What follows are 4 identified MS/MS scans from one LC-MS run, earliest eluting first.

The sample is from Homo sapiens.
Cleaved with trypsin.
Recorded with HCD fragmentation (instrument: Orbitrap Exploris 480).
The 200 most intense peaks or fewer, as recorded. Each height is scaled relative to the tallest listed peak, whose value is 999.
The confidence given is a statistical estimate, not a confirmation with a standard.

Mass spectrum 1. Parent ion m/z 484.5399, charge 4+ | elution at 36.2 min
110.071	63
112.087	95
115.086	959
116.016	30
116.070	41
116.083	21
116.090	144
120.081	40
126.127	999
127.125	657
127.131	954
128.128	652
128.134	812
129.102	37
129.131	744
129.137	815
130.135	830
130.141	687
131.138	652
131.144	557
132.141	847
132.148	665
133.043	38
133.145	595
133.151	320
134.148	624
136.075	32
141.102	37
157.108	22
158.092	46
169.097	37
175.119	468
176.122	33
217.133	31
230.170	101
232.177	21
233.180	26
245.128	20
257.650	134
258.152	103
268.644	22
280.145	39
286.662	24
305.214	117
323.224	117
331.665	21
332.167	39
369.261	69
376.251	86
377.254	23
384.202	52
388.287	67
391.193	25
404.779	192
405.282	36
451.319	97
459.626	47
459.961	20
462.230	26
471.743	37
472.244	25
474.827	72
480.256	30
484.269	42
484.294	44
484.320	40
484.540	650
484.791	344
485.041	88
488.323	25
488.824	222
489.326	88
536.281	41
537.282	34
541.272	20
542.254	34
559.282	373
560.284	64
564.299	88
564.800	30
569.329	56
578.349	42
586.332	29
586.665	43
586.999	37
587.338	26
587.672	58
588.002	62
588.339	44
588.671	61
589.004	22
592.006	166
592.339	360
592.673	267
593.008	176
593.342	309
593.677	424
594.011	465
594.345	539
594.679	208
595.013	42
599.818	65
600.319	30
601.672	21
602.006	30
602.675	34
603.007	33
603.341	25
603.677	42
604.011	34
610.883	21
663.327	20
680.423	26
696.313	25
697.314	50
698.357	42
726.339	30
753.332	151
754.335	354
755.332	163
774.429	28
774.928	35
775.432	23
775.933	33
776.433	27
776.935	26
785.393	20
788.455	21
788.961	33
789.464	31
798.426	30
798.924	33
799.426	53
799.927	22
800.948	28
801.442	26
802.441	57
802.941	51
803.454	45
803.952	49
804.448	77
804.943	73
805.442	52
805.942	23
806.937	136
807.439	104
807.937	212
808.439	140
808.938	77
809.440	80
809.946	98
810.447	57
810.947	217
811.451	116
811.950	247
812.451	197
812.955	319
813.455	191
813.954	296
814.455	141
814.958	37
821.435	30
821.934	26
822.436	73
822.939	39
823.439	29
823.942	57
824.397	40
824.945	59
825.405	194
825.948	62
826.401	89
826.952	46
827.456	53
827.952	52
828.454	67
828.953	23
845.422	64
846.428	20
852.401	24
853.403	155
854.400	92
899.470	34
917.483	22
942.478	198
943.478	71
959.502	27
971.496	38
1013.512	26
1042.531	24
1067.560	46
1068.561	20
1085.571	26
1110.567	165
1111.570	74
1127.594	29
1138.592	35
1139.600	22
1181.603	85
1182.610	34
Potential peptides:
* [TMTpro]-K[TMTpro]APAPFRPASER, near certain, 99%
Protein's organism: Homo sapiens
Order not shown by the fragments: P3-A4, P5-F6, S10-E11
Identified fragments: 175.119 = y1, 391.193 = y3, 462.230 = y4, 559.282 = y5, 280.145 = y5++, 959.502 = y8, 480.256 = y8++, 1127.594 = y10, 564.299 = y10++, 599.818 = y11++, 369.261 = b1++, 404.779 = b2++, 488.824 = b4++, 610.883 = b6++, 459.626 = b7+++, 157.108 = y1-H2O, 158.092 = y1-NH3, 541.272 = y5-H2O, 542.254 = y5-NH3, 698.357 = y6-NH3, 845.422 = y7-NH3, 942.478 = y8-NH3, 471.743 = y8-NH3++, 1013.512 = y9-NH3, 1110.567 = y10-NH3, 1181.603 = y11-NH3, 680.423 = b7-NH3++, 484.540 = parent++++, 112.087 = immonium R-NH3, 120.081 = immonium F, 305.214 = cleaved tag, 126.127 = reporter ion, 127.125 = reporter ion, 127.131 = reporter ion, 128.128 = reporter ion, 128.134 = reporter ion, 129.131 = reporter ion, 129.137 = reporter ion, 130.135 = reporter ion, 130.141 = reporter ion, 131.138 = reporter ion, 131.144 = reporter ion, 132.141 = reporter ion, 132.148 = reporter ion, 133.145 = reporter ion, 133.151 = reporter ion, 134.148 = reporter ion, 176.122 = y1 isotope, 405.282 = b2++ isotope, 459.961 = b7+++ isotope, 472.244 = y8-NH3++ isotope, 484.791 = parent++++ isotope, 485.041 = parent++++ 2nd isotope, 489.326 = b4++ isotope, 560.284 = y5 isotope, 564.800 = y10++ isotope, 600.319 = y11++ isotope, 846.428 = y7-NH3 isotope, 943.478 = y8-NH3 isotope, 1111.570 = y10-NH3 isotope, 1182.610 = y11-NH3 isotope

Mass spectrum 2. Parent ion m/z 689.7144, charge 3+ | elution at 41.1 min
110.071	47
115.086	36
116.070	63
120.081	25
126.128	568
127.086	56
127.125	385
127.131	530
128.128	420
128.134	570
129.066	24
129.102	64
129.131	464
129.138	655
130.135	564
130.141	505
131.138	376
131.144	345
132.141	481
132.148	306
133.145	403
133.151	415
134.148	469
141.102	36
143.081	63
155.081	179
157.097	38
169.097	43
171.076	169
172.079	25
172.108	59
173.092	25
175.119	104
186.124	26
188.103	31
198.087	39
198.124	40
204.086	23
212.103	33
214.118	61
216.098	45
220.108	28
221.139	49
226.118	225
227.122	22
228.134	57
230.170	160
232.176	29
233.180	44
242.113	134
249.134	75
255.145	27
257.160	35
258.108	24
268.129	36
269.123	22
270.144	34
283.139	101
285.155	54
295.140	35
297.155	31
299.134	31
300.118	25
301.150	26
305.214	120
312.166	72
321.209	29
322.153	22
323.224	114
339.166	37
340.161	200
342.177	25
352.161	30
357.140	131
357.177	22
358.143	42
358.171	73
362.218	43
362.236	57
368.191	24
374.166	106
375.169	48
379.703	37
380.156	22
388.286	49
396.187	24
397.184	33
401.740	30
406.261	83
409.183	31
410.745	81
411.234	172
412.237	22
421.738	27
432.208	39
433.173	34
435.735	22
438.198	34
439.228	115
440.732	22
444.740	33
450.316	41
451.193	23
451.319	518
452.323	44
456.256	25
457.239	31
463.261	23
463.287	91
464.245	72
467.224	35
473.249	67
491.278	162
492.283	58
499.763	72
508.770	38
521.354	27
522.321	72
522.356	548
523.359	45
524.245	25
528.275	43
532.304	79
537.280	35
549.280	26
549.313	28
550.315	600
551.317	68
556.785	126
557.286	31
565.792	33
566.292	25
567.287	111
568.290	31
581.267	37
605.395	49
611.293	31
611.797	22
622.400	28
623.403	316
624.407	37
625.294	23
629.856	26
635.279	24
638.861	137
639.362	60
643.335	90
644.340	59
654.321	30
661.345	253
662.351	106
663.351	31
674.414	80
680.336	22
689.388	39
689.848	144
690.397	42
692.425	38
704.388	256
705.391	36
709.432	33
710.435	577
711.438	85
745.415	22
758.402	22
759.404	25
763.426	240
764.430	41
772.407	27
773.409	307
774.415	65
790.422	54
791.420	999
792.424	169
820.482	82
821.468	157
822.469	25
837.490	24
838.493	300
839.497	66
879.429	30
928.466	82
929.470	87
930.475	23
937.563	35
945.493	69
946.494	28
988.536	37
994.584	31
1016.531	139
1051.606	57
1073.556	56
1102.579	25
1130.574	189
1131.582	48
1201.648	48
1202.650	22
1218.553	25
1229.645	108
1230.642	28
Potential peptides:
* [TMTpro]-TGSPGSPGAGGVQSTAK[TMTpro], near certain, 99%
Protein's organism: Homo sapiens
Order not shown by the fragments: P4-G5, P7-G8
Identified fragments: 451.319 = y1, 522.356 = y2, 623.403 = y3, 710.435 = y4, 838.493 = y5, 937.563 = y6, 994.584 = y7, 1051.606 = y8, 638.861 = y11++, 406.261 = b1, 463.287 = b2, 550.315 = b3, 704.388 = b5, 791.420 = b6, 945.493 = b8, 1016.531 = b9, 1073.556 = b10, 1130.574 = b11, 1229.645 = b12, 605.395 = y3-H2O, 692.425 = y4-H2O, 820.482 = y5-H2O, 821.468 = y5-NH3, 410.745 = y5-H2O++, 411.234 = y5-NH3++, 629.856 = y11-H2O++, 532.304 = b3-H2O, 773.409 = b6-H2O, 522.321 = a3, 763.426 = a6, 988.536 = a9, 1102.579 = a11, 1201.648 = a12, 127.086 = int(PG-CO), 129.066 = int(GA), 129.102 = int(GV-CO), 155.081 = int(PG), 157.097 = int(GV), 173.092 = int(TA), 188.103 = int(QS-CO), 198.087 = int(QS-H2O), 214.118 = int(GGV), 216.098 = int(QS), 226.118 = int(PGA), 228.134 = int(VQ), 242.113 = int(GSP), 283.139 = int(PGAG), 285.155 = int(GVQ), 299.134 = int(GSPG), 339.166 = int(PGSP), 340.161 = int(PGAGG), 342.177 = int(GGVQ), 396.187 = int(PGSPG), 439.228 = int(PGAGGV), 467.224 = int(PGSPGA), 305.214 = cleaved tag, 126.128 = reporter ion, 127.125 = reporter ion, 127.131 = reporter ion, 128.128 = reporter ion, 128.134 = reporter ion, 129.131 = reporter ion, 129.138 = reporter ion, 130.135 = reporter ion, 130.141 = reporter ion, 131.138 = reporter ion, 131.144 = reporter ion, 132.141 = reporter ion, 132.148 = reporter ion, 133.145 = reporter ion, 133.151 = reporter ion, 134.148 = reporter ion, 227.122 = int(PGA) isotope, 452.323 = y1 isotope, 523.359 = y2 isotope, 551.317 = b3 isotope, 624.407 = y3 isotope, 639.362 = y11++ isotope, 705.391 = b5 isotope, 711.438 = y4 isotope, 764.430 = a6 isotope, 774.415 = b6-H2O isotope, 792.424 = b6 isotope, 822.469 = y5-NH3 isotope, 839.497 = y5 isotope, 946.494 = b8 isotope, 1131.582 = b11 isotope, 1202.650 = a12 isotope, 1230.642 = b12 isotope

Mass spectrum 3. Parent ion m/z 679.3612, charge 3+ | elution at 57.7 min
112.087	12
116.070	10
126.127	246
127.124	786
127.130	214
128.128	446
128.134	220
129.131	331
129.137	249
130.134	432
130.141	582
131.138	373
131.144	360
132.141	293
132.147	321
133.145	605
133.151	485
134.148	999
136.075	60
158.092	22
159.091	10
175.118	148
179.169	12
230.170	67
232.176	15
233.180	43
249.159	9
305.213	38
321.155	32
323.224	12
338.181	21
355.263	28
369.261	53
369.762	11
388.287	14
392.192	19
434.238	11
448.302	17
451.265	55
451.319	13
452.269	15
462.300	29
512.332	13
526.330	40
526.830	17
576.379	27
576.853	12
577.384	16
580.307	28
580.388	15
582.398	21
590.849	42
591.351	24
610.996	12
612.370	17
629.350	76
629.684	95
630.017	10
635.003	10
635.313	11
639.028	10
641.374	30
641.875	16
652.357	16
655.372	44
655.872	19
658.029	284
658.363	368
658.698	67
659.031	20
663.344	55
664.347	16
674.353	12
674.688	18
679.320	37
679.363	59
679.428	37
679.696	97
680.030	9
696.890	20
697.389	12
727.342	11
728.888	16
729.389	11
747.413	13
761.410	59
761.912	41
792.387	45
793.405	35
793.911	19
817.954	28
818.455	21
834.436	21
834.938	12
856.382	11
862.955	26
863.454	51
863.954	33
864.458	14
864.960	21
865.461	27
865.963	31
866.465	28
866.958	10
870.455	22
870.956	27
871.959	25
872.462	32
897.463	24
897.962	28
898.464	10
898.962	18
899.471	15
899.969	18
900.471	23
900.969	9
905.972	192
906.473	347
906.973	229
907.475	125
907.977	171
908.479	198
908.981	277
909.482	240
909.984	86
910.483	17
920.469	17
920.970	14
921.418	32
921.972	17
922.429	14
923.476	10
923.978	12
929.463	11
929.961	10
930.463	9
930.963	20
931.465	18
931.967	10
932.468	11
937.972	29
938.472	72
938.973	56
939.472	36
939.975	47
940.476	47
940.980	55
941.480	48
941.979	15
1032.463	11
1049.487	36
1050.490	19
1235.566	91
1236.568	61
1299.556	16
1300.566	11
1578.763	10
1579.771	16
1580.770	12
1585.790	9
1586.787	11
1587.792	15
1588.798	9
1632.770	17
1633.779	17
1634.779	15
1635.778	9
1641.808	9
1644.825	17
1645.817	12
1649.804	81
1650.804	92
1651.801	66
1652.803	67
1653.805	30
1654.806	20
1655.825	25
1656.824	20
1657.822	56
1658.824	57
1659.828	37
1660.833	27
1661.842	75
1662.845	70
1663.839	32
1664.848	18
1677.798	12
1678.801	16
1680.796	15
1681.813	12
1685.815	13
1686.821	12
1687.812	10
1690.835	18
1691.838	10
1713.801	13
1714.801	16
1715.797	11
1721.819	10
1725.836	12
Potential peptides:
* [TMTpro]-K[TMTpro]WQEEM[Oxidation]ELYR, near certain, 99%
Protein's organism: Homo sapiens
Order not shown by the fragments: none
Identified fragments: 175.118 = y1, 338.181 = y2, 451.265 = y3, 580.307 = y4, 727.342 = y5, 856.382 = y6, 1299.556 = y9, 369.261 = b1++, 462.300 = b2++, 526.330 = b3++, 590.849 = b4++, 655.372 = b5++, 728.888 = b6++, 793.405 = b7++, 158.092 = y1-NH3, 321.155 = y2-NH3, 434.238 = y3-NH3, 663.344 = y5-CH4SO, 792.387 = y6-CH4SO, 1049.487 = y8-CH4SO, 1235.566 = y9-CH4SO, 658.029 = parent-CH4SO+++, 679.363 = parent+++, 112.087 = immonium R-NH3, 136.075 = immonium Y, 159.091 = immonium W, 305.213 = cleaved tag, 126.127 = reporter ion, 127.124 = reporter ion, 127.130 = reporter ion, 128.128 = reporter ion, 128.134 = reporter ion, 129.131 = reporter ion, 129.137 = reporter ion, 130.134 = reporter ion, 130.141 = reporter ion, 131.138 = reporter ion, 131.144 = reporter ion, 132.141 = reporter ion, 132.147 = reporter ion, 133.145 = reporter ion, 133.151 = reporter ion, 134.148 = reporter ion, 369.762 = b1++ isotope, 452.269 = y3 isotope, 526.830 = b3++ isotope, 591.351 = b4++ isotope, 655.872 = b5++ isotope, 658.363 = parent-CH4SO+++ isotope, 658.698 = parent-CH4SO+++ 2nd isotope, 659.031 = parent-CH4SO+++ 3rd isotope, 664.347 = y5-CH4SO isotope, 679.696 = parent+++ isotope, 680.030 = parent+++ 2nd isotope, 729.389 = b6++ isotope, 793.911 = b7++ isotope, 1050.490 = y8-CH4SO isotope, 1236.568 = y9-CH4SO isotope, 1300.566 = y9 isotope

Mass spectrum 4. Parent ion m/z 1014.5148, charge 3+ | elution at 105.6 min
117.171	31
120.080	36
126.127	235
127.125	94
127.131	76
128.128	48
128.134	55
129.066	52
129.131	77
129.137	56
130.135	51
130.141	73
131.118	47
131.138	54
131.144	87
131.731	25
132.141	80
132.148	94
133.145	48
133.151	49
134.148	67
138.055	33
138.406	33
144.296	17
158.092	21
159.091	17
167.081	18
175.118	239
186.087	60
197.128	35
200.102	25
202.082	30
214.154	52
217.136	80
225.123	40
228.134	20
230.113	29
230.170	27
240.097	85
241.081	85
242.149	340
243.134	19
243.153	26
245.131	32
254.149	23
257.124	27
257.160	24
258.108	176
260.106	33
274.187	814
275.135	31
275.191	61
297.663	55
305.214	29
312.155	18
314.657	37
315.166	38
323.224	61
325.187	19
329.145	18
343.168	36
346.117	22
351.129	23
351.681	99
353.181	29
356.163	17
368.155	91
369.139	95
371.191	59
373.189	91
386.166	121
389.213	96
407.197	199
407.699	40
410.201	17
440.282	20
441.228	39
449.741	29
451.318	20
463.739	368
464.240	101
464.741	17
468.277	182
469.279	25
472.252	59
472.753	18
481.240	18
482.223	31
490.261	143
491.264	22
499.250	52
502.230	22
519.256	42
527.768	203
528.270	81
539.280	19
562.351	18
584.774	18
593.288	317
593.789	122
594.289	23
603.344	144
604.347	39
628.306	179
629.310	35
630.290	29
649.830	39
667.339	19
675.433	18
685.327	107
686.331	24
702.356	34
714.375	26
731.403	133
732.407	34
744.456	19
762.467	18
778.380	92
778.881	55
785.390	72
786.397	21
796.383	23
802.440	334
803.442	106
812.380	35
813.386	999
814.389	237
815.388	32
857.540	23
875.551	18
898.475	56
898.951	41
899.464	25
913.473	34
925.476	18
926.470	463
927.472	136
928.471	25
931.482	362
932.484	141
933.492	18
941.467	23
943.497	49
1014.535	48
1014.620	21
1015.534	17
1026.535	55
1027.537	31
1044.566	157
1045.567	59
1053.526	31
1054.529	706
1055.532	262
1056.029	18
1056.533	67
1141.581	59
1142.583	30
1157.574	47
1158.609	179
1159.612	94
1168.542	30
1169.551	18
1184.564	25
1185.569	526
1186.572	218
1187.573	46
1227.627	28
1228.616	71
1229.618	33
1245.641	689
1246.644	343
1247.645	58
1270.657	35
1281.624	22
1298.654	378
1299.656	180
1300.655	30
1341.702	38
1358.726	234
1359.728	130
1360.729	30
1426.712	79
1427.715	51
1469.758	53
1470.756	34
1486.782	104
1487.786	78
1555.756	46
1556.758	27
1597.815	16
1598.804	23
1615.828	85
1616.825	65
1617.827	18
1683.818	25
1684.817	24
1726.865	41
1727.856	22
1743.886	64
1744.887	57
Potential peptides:
* [TMTpro]-YC[Carbamidomethyl]GQLQMIQEQISNLEAQITDVR, near certain, 99%
Protein's organism: Homo sapiens
Order not shown by the fragments: none
Identified fragments: 175.118 = y1, 274.187 = y2, 389.213 = y3, 490.261 = y4, 603.344 = y5, 731.403 = y6, 802.440 = y7, 931.482 = y8, 1044.566 = y9, 1158.609 = y10, 1245.641 = y11, 1358.726 = y12, 1486.782 = y13, 1615.828 = y14, 1743.886 = y15, 468.277 = b1, 628.306 = b2, 685.327 = b3, 813.386 = b4, 926.470 = b5, 1054.529 = b6, 1185.569 = b7, 1298.654 = b8, 1426.712 = b9, 1555.756 = b10, 1683.818 = b11, 158.092 = y1-NH3, 257.160 = y2-NH3, 472.252 = y4-H2O, 714.375 = y6-NH3, 913.473 = y8-H2O, 1141.581 = y10-NH3, 1227.627 = y11-H2O, 1228.616 = y11-NH3, 1341.702 = y12-NH3, 1469.758 = y13-NH3, 1597.815 = y14-H2O, 1598.804 = y14-NH3, 1726.865 = y15-NH3, 1168.542 = b7-NH3, 1281.624 = b8-NH3, 440.282 = a1, 785.390 = a4, 898.475 = a5, 1026.535 = a6, 1157.574 = a7, 1270.657 = a8, 186.087 = int(GQ), 200.102 = int(AQ), 202.082 = int(SN), 214.154 = int(QL-CO), 217.136 = int(MI-CO), 225.123 = int(LE-H2O), 228.134 = int(NL), 230.113 = int(QE-CO), 240.097 = int(QE-H2O), 242.149 = int(QL), 243.134 = int(LE), 245.131 = int(MI), 258.108 = int(QE), 260.106 = int(QM), 315.166 = int(ISN), 329.145 = int(EAQ), 346.117 = int(C[Carbamidomethyl]GQ), 353.181 = int(IQE-H2O), 368.155 = int(QEQ-H2O), 371.191 = int(IQE), 373.189 = int(LQM), 386.166 = int(QEQ), 499.250 = int(IQEQ), 502.230 = int(MIQE), 305.214 = cleaved tag, 126.127 = reporter ion, 127.125 = reporter ion, 127.131 = reporter ion, 128.128 = reporter ion, 128.134 = reporter ion, 129.131 = reporter ion, 129.137 = reporter ion, 130.135 = reporter ion, 130.141 = reporter ion, 131.138 = reporter ion, 131.144 = reporter ion, 132.141 = reporter ion, 132.148 = reporter ion, 133.145 = reporter ion, 133.151 = reporter ion, 134.148 = reporter ion, 243.153 = int(QL) isotope, 275.191 = y2 isotope, 469.279 = b1 isotope, 491.264 = y4 isotope, 604.347 = y5 isotope, 629.310 = b2 isotope, 686.331 = b3 isotope, 732.407 = y6 isotope, 786.397 = a4 isotope, 803.442 = y7 isotope, 814.389 = b4 isotope, 815.388 = b4 2nd isotope, 927.472 = b5 isotope, 928.471 = b5 2nd isotope, 932.484 = y8 isotope, 933.492 = y8 2nd isotope, 1027.537 = a6 isotope, 1045.567 = y9 isotope, 1055.532 = b6 isotope, 1056.533 = b6 2nd isotope, 1142.583 = y10-NH3 isotope, 1159.612 = y10 isotope, 1169.551 = b7-NH3 isotope, 1186.572 = b7 isotope, 1187.573 = b7 2nd isotope, 1229.618 = y11-NH3 isotope, 1246.644 = y11 isotope, 1247.645 = y11 2nd isotope, 1299.656 = b8 isotope, 1300.655 = b8 2nd isotope, 1359.728 = y12 isotope, 1360.729 = y12 2nd isotope, 1427.715 = b9 isotope, 1470.756 = y13-NH3 isotope, 1487.786 = y13 isotope, 1556.758 = b10 isotope, 1616.825 = y14 isotope, 1617.827 = y14 2nd isotope, 1684.817 = b11 isotope, 1727.856 = y15-NH3 isotope, 1744.887 = y15 isotope